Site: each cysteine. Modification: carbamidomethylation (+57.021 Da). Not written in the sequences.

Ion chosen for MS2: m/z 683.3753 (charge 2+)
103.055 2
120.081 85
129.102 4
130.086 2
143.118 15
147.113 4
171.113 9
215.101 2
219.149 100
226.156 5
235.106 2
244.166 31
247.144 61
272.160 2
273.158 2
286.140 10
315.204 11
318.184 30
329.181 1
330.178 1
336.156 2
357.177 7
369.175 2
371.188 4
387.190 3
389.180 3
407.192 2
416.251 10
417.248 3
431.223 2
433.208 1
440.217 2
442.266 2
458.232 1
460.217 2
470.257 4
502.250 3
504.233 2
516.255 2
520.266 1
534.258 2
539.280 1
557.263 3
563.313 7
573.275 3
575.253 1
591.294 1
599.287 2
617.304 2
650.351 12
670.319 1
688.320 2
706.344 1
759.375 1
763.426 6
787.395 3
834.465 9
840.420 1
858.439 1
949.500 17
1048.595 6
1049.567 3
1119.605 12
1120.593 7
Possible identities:
- FVAVDALSFTAPK	confident
PTMs: none
Precursor mass error: +1.5 ppm
Bonds covered: 11 of 12
Organism: Streptococcus pneumoniae
Order not fixed by the main ion series: F1-V2
Peaks accounted for:
103.055 2 ?
120.081 85 Imm-F
129.102 4 y1-H2O
130.086 2 y1-NH3
143.118 15 VA-CO internal
147.113 4 y1
171.113 9 VA internal
215.101 2 VD internal
219.149 100 a2
226.156 5 y2-H2O
235.106 2 SF internal
244.166 31 y2
247.144 61 b2
272.160 2 ALS internal
273.158 2 ?
286.140 10 AVD internal
315.204 11 y3
318.184 30 b3
329.181 1 ?
330.178 1 ?
336.156 2 SFT internal
357.177 7 AVDA internal
369.175 2 ?
371.188 4 ?
387.190 3 DALS internal
389.180 3 ?
407.192 2 SFTA internal
416.251 10 y4
417.248 3 b4
431.223 2 ?
433.208 1 ?
440.217 2 ?
442.266 2 ?
458.232 1 ?
460.217 2 ?
470.257 4 ?
502.250 3 ?
504.233 2 ?
516.255 2 ?
520.266 1 ?
534.258 2 ?
539.280 1 ?
557.263 3 ?
563.313 7 y5
573.275 3 ?
575.253 1 ?
591.294 1 ?
599.287 2 ?
617.304 2 ?
650.351 12 y6
670.319 1 ?
688.320 2 ?
706.344 1 ?
759.375 1 ?
763.426 6 y7
787.395 3 ?
834.465 9 y8
840.420 1 ?
858.439 1 ?
949.500 17 y9
1048.595 6 ?
1049.567 3 ?
1119.605 12 y11
1120.593 7 ?

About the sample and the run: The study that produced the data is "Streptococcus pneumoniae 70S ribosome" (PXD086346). Organism(s): Streptococcus pneumoniae TIGR4. Experimental condition: strain: TIGR4; material: purified 70S ribosome; genotype: wild type; extract: in-gel trypsin digest, three gel slices. The proteins underwent trypsin digestion. The measurements were made on Q Exactive HF.